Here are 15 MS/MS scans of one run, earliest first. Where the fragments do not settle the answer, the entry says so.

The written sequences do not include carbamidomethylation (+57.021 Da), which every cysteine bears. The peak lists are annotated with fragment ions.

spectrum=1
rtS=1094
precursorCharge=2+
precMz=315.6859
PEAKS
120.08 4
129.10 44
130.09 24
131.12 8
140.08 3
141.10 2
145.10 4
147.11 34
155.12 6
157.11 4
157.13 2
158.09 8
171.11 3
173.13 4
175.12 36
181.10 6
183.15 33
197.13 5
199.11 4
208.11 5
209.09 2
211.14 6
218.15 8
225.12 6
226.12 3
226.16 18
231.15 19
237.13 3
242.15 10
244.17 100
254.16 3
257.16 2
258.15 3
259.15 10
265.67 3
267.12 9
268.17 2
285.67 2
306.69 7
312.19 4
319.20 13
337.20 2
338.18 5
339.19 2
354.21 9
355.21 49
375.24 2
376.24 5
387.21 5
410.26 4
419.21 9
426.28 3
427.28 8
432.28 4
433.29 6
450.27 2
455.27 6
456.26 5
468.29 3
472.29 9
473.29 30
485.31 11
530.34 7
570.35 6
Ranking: no reliable match
Precursor neutral mass: 629.357 Da

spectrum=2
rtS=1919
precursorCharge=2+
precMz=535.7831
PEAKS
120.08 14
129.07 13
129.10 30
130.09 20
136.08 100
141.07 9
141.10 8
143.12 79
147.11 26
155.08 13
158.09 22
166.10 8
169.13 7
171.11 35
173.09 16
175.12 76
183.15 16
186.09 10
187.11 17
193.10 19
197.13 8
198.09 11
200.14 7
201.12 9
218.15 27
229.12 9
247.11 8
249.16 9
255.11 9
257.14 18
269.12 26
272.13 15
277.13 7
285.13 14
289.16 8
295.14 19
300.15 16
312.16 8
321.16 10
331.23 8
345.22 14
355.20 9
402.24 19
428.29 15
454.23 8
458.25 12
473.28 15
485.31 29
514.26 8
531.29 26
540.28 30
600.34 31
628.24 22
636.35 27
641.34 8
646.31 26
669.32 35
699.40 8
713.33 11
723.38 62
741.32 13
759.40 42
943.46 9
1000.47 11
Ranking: unassigned
Precursor neutral mass: 1069.552 Da
Seems to contain ions of: AGGYSYQGLR (2+, m/z 536.26): 129.07 b2; 175.12 y1; 186.09 b3; 345.22 y3; 473.28 y4; 636.35 y5; 723.38 y6; 943.46 y8

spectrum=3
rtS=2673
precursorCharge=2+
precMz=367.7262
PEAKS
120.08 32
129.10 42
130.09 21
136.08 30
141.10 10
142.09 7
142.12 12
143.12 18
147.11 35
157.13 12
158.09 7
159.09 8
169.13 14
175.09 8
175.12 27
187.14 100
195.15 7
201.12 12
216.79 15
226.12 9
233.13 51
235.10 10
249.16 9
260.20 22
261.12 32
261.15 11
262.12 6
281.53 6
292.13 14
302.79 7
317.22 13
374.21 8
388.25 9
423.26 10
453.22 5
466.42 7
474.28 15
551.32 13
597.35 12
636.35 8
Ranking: no reliable match
Precursor neutral mass: 733.438 Da

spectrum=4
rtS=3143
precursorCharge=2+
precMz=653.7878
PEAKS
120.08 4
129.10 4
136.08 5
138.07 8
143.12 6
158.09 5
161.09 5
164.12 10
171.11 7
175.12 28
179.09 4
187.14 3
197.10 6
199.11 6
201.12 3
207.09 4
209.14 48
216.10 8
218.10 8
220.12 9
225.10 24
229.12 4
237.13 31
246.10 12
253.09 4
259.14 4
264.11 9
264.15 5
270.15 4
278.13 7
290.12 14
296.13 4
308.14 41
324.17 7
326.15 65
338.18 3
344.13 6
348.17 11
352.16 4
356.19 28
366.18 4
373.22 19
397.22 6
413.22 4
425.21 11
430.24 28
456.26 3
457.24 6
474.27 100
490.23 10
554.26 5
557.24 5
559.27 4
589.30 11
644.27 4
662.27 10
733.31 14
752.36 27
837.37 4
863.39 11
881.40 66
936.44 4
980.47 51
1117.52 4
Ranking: no confident match
Precursor neutral mass: 1305.561 Da

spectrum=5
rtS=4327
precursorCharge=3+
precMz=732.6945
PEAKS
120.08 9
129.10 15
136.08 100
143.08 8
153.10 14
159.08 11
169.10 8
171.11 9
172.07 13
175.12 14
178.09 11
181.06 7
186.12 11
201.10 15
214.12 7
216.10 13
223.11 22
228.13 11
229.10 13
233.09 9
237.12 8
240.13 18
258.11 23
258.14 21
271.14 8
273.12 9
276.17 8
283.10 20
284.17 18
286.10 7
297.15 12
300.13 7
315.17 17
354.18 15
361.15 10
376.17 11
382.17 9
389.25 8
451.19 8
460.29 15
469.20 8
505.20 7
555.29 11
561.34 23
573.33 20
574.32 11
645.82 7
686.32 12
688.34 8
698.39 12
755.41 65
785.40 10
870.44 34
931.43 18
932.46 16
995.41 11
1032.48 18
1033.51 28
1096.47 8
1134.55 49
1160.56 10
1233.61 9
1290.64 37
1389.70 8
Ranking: no confident match
Precursor neutral mass: 2195.062 Da

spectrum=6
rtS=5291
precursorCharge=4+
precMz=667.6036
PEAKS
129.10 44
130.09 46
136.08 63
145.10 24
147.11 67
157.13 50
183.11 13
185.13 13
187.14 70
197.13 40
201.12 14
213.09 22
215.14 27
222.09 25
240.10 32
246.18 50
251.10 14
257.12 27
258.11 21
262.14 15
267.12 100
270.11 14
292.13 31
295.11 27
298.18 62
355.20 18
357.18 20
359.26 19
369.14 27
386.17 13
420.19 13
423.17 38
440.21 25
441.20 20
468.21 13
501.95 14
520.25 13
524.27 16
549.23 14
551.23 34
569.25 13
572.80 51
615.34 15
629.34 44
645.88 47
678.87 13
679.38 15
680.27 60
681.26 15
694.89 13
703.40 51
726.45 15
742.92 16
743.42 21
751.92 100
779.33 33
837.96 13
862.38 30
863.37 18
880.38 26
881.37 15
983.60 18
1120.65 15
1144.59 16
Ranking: not identified
Precursor neutral mass: 2666.385 Da

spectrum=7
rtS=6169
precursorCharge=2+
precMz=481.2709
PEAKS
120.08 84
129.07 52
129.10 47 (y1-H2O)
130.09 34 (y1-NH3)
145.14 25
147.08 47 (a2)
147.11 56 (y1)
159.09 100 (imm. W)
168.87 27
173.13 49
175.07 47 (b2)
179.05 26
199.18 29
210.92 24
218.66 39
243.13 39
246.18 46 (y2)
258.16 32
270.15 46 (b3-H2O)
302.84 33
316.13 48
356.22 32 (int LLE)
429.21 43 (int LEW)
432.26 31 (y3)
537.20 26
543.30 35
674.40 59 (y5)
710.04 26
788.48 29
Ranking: {"SSLLEWVK": "90%"}
Calculated monoisotopic mass: 960.5280 Da; Precursor neutral mass: 960.527 Da; Order not fixed by the main ion series: L4-E5

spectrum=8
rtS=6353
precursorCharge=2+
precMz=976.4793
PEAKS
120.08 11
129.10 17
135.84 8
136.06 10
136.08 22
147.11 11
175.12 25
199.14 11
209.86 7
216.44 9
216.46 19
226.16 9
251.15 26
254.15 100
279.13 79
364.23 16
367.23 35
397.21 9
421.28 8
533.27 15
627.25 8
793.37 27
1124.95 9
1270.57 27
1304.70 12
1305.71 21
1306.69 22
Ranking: unidentified
Precursor neutral mass: 1950.944 Da

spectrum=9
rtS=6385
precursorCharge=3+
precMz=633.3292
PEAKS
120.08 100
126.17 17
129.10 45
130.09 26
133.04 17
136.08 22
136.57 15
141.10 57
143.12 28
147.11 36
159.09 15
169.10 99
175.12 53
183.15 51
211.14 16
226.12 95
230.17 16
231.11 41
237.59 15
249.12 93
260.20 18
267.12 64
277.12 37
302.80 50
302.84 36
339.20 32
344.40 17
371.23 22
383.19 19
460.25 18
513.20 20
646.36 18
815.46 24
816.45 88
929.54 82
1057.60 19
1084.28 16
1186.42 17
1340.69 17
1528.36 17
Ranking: unknown
Precursor neutral mass: 1896.966 Da

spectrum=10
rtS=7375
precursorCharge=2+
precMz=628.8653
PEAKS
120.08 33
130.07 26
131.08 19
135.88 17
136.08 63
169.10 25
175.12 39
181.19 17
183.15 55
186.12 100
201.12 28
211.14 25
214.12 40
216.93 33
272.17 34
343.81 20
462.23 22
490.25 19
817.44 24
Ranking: no reliable match
Precursor neutral mass: 1255.716 Da

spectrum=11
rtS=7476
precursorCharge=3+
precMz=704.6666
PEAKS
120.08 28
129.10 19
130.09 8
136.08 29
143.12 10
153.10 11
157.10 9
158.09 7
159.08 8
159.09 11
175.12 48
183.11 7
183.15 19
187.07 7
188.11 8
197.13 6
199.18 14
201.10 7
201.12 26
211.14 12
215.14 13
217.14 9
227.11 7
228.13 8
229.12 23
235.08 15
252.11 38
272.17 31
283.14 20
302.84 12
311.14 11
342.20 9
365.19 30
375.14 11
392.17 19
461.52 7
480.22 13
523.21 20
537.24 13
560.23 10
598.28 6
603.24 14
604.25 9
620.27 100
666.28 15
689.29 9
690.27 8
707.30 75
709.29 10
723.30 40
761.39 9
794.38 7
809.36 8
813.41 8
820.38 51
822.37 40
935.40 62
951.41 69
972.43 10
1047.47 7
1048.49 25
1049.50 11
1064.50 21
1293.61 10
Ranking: unknown
Precursor neutral mass: 2110.978 Da

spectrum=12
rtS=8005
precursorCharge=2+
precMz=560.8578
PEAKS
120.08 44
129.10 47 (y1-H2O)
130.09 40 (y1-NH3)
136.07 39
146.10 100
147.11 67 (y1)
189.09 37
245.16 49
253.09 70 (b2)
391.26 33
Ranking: {"HDLVLIGLLK": "60%"}
Precursor neutral mass: 1119.701 Da

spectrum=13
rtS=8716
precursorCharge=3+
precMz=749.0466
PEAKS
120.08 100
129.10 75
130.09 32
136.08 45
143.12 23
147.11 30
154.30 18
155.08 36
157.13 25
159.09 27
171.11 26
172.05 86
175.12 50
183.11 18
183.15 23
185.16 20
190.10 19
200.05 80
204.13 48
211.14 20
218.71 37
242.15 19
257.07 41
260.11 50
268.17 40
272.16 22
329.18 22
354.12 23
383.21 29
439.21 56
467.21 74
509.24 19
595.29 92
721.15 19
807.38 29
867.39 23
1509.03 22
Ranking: none found
Precursor neutral mass: 2244.118 Da

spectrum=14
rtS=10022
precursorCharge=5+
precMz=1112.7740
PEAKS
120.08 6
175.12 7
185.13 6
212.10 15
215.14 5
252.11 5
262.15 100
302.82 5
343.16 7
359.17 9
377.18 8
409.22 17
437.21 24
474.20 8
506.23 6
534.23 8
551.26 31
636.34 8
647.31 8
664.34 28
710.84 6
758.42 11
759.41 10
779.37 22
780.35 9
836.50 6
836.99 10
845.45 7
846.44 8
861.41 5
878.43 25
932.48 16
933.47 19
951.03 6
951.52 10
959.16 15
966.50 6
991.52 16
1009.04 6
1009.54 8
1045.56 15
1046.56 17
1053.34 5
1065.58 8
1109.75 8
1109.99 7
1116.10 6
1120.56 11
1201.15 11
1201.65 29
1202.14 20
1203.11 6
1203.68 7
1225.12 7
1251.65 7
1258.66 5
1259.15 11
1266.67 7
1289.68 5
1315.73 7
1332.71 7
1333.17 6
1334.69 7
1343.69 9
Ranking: no confident match
Precursor neutral mass: 5558.834 Da

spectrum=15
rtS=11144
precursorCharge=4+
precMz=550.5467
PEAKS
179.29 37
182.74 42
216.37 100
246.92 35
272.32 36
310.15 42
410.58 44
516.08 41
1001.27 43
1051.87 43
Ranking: not identified
Precursor neutral mass: 2198.158 Da

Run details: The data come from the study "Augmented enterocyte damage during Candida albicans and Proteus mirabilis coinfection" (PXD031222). Species in the dataset: Candida albicans and Proteus mirabilis HI4320. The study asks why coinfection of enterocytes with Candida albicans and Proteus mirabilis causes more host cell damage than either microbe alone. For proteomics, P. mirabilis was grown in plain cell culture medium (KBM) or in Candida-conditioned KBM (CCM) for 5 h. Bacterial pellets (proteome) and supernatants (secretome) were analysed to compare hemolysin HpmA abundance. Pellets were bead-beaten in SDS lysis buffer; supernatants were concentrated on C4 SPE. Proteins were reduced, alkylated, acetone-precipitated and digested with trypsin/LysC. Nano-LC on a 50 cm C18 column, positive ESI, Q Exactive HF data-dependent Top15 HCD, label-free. Experimental condition: strain: HI4320; medium: KBM cell culture medium; treatment: none (unconditioned medium); time: 5 h. The peptides come from proteins digested with trypsin. The data come from Q Exactive HF.